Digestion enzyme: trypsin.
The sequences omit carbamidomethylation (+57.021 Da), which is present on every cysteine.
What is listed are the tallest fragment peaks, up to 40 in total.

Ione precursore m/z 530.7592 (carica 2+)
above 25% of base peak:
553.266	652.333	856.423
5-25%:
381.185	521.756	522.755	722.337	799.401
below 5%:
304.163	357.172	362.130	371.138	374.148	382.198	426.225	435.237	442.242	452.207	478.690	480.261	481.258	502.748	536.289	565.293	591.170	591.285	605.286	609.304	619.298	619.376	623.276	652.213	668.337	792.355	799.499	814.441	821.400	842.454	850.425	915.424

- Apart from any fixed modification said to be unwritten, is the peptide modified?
  No.

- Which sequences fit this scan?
  1. GFGFVTMSSK - 99%

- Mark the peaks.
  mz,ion
304.163,internal GFV
521.756,precursor-H2O^2
553.266,y5
609.304,b6
652.333,y6
722.337,b7-H2O
799.401,y7
856.423,y8

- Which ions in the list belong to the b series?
  b6.

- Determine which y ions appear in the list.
  y5, y6, y7 and y8.

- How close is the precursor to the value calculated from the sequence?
  Taking 530.7602 as the calculated m/z, the error equals -2.0 ppm.

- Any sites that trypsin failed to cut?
  There are none.